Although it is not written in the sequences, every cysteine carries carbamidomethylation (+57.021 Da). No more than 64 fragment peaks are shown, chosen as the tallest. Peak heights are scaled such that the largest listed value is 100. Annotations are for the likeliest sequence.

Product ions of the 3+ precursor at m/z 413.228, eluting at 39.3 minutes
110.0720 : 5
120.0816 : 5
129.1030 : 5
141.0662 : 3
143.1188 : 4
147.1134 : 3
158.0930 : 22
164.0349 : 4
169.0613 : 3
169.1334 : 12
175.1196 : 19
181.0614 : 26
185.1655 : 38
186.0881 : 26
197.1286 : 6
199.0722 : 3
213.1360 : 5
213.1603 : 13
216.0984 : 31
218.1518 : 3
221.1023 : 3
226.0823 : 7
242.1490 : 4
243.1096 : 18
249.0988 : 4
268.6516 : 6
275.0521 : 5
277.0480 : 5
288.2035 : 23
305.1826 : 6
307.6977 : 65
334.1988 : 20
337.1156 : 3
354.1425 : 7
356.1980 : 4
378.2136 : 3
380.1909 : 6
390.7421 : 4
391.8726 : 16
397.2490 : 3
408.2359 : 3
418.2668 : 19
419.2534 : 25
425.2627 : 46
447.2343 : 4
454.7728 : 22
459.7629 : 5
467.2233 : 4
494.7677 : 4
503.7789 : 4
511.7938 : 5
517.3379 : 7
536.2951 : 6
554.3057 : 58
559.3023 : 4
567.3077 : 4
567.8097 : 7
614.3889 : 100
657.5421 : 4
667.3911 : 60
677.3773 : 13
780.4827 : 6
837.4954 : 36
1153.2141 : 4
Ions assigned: y1 = 175.1196; y2 = 288.2035; y3 = 425.2627; y3(2+) = 213.1360; y4 = 554.3057; y5 = 667.3911; y5(2+) = 334.1988; y6 = 780.4827; y6(2+) = 390.7421; y7 = 837.4954; y7(2+) = 419.2534; y8(2+) = 454.7728; y9(2+) = 511.7938; b2 = 216.0984; y1-17 = 158.0930; y3-17 = 408.2359; y4-18 = 536.2951; y4-18(2+) = 268.6516; y10-17(2+) = 567.3077; b2-17 = 199.0722; b9-17(2+) = 467.2233; internal NA = 186.0881; internal AGL = 242.1490; internal QN = 243.1096; imm. H = 110.0720
What it could be:
1. SQNAGLLEHLR, probability 99%
Modified residues: none | Calculated monoisotopic mass: 1236.6575 Da | Intensity explained: 51% | Backbone bonds with an ion: 9 of 10 | Protein: Zinc finger and SCAN domain-containing protein 26 (ZSCAN26, Q16670) | Protein positions: 320-330 | Protein's organism: Homo sapiens | Precursor neutral mass: 1236.662 Da | Residues the ladder does not order: S1-Q2

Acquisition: Taxon: Homo sapiens. Peptide fragmentation: HCD.